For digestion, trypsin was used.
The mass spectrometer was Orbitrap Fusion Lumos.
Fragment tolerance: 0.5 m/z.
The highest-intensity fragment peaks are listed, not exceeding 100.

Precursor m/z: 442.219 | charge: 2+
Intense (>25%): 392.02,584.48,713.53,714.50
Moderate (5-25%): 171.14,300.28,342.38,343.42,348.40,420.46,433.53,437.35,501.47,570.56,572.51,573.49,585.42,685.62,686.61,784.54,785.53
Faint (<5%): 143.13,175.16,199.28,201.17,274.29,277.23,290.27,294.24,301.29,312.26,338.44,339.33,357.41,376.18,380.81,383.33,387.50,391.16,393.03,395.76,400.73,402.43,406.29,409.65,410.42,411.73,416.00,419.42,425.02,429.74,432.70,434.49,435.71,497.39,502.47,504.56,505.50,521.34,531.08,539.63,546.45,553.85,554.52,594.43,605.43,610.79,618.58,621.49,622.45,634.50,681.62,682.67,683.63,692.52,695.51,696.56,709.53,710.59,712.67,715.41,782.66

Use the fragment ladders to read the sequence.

At charge 2+, a precursor m/z of 442.219 gives a neutral mass of 882.423 Da.

y series, read from the C-terminus, beginning at water plus a proton (19.018):
y1 175.16: +156.14 = R
y2 290.27: +115.11 = D
y3 437.35: +147.08 = F
y4 584.48: +147.13 = F
y5 713.53: +129.05 = E
y6 784.54: +71.01 = A
From the last y ion to the whole peptide (MH+): 98.89 = V

b series, read from the N-terminus, starting from a proton (1.007):
b2 171.14: +170.13 = tentatively A + V, or G + L/I, order unknown
b3 300.28: +129.14 = E
b5 594.43: +294.15 = tentatively F + F, or F + M(+15.99), or M + Y, or M(+15.99) + M(+15.99), order unknown
b6 709.53: +115.10 = D
Remainder from the last b ion to MH+ minus water: 155.89 = R

matched_peptide = VAEFFDR; calculated_mass = 882.424 Da.

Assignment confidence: near certain, 99%
Explained peaks: a2 (143.13), b2 (171.14), y1 (175.16), y2 (290.27), b3 (300.28), y5 2+ (357.41), prec-H2O 2+ (433.53), y3 (437.35), y4 (584.48), y4 M+1 (585.42), b5 (594.43), y5-H2O (695.51), y5-H2O M+1 (696.56), b6 (709.53), b6 M+1 (710.59), y5 (713.53), y5 M+1 (714.50), y6 (784.54), y6 M+1 (785.53)